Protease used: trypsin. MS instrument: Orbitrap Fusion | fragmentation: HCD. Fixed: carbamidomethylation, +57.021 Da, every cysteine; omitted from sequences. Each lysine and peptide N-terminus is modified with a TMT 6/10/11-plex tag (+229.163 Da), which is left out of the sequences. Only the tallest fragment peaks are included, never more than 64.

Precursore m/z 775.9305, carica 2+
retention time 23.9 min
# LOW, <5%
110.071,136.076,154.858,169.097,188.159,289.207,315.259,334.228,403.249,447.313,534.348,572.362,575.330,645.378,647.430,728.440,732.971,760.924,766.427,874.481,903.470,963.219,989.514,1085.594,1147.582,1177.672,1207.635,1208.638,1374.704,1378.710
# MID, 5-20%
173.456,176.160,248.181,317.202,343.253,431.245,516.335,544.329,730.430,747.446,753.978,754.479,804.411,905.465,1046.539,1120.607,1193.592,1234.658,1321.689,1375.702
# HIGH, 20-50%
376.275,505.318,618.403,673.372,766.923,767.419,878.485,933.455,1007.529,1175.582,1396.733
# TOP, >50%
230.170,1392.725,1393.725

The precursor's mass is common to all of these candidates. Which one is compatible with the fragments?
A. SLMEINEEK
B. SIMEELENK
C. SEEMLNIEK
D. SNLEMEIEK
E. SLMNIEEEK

The answer is D.

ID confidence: secure, 99%
Explained peaks:
  230.170 intact tag
  289.207 a1
  317.202 b1
  376.275 y1
  403.249 a2
  431.245 b2
  505.318 y2
  516.335 a3
  544.329 b3
  618.403 y3
  645.378 a4
  673.372 b4
  747.446 y4
  766.923 precursor-H2O^2
  767.419 precursor-NH3^2
  804.411 b5
  878.485 y5
  905.465 a6
  933.455 b6
  989.514 y6-H2O
  1007.529 y6
  1046.539 b7
  1120.607 y7
  1147.582 a8
  1175.582 b8
  1234.658 y8